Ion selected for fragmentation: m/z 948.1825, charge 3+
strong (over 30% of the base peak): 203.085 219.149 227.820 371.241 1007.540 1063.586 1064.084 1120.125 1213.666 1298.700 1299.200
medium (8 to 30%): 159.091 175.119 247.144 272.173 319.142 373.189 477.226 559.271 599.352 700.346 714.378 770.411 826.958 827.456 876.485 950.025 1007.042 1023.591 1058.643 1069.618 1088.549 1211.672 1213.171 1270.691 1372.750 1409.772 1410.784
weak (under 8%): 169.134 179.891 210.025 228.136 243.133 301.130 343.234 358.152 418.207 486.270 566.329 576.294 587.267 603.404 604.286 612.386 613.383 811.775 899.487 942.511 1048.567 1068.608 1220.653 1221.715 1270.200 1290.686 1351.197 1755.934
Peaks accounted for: [(175.119, "y1"), (272.173, "y2"), (371.241, "y3"), (486.270, "y4"), (599.352, "y5"), (714.378, "y6"), (1023.591, "y9"), (1211.672, "y11"), (770.411, "y14++"), (826.958, "y15++"), (876.485, "y16++"), (950.025, "y17++"), (1007.042, "y18++"), (1063.586, "y19++"), (1120.125, "y20++"), (1213.171, "y21++"), (1270.200, "y22++"), (1298.700, "y23++"), (247.144, "b2"), (418.207, "b4"), (604.286, "b5"), (587.267, "b5-NH3"), (700.346, "b6-NH3"), (219.149, "a2"), (576.294, "a5"), (942.511, "prec-NH3+++"), (228.136, "int. LN"), (301.130, "int. NW"), (319.142, "int. FGN"), (358.152, "int. GNW"), (159.091, "imm W"), (827.456, "y15++ isotope"), (1007.540, "y18++ isotope"), (1064.084, "y19++ isotope"), (1213.666, "y21++ isotope"), (1299.200, "y23++ isotope")]
Best match: VFGNWILNFVLGRDTSPLVDLDVPR
Estimated confidence: high, 98%
PTMs: none
Chemical formula: C132H204N34O36
Calculated mass: 2841.5177 Da
Explained intensity: 72%
Stretches of unproven order: V1-F2, G12-D14, T15-S16, P17-V19

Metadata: Bacterial colonies isolated from retail chicken meat, screened with a chromogenic hippuricase assay for Campylobacter jejuni, were analysed by shotgun proteomics to verify species identity. Isolates with both positive and negative enzymatic results were included. Sample details: material: bacterial colonies isolated from retail chicken meat; medium: selective agar, microaerobic, 37 °C; extract: whole-cell lysate, in-gel trypsin digest. The peptides come from proteins digested with trypsin. The instrument in this experiment was Orbitrap Exploris 240.